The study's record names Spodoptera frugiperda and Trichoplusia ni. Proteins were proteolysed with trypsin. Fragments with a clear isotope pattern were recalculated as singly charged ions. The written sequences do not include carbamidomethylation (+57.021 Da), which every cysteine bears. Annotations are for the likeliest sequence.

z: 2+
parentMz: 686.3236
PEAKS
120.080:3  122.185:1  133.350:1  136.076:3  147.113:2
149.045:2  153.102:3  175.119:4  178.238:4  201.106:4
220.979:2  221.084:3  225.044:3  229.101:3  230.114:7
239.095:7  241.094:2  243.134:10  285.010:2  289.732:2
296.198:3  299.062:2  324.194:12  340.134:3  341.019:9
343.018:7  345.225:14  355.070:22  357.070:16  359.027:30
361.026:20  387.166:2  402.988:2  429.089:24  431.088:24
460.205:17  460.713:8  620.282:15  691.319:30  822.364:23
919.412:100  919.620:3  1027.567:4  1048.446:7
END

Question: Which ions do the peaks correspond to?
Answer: 919.412 -> y8, 691.319 -> y6, 822.364 -> y7, 460.205 -> y8++, 620.282 -> y5, 345.225 -> y3, 324.194 -> b3, 243.134 -> int. IE, 1048.446 -> y9, 201.106 -> int. PM-CO, 175.119 -> y1, 229.101 -> int. PM, 296.198 -> a3

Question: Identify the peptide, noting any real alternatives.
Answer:
1. (pyro)-QVIEPMACDGLR 0.99

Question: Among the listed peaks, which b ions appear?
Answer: b3.

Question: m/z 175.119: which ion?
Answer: For m/z 175.119, the assignment is y1: the last residue (R), charge 1+.